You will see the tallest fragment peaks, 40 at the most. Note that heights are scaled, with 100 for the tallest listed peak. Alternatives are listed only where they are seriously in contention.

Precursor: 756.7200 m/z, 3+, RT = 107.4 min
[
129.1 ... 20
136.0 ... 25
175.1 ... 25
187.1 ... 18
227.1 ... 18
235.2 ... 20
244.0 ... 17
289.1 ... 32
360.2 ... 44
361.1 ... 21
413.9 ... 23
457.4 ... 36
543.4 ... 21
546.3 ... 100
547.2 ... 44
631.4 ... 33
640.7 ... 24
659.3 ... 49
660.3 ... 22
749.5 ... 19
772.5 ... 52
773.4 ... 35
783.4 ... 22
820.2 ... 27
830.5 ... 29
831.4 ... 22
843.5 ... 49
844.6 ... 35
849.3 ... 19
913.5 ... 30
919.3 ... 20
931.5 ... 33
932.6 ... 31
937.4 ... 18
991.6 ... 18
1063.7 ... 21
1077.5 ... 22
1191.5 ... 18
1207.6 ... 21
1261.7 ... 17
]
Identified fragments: y1 = 175.1; y3 = 289.1; y4 = 360.2; y5 = 546.3; y6 = 659.3; y7 = 772.5; y8 = 843.5; y10 = 1077.5; y15(2+) = 820.2; b5 = 543.4; b8 = 830.5; b9 = 931.5; b11 = 1191.5; b9-H2O = 913.5; y5 M+1 = 547.2; y6 M+1 = 660.3
Peptide: DRLSASSLTMESFALLWAGGR
Certainty: 99%
Modified residues: none
Precursor error: +0.6 ppm
Explained intensity: 52%
Bonds covered: 12 of 20
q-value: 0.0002
Precursor neutral mass: 2267.138 Da
Order not shown by the fragments: D1-A5, S7-L8, M10-E11, S12-F13

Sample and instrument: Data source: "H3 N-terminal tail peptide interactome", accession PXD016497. The biological material was derived from Xenopus laevis. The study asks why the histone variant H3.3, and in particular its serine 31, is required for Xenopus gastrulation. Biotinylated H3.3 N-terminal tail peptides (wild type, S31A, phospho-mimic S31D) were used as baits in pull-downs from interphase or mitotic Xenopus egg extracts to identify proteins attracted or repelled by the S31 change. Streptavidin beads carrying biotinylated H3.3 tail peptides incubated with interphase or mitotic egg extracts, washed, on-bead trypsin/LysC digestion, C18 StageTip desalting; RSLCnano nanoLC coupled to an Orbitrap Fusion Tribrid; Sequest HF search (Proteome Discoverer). Conditions of this sample: material: egg extract; extract: biotinylated H3.3 N-terminal tail peptide pull-down, streptavidin beads. The peptides result from digestion with trypsin. Fragmentation method: HCD. Fragment tolerance: 0.5 m/z.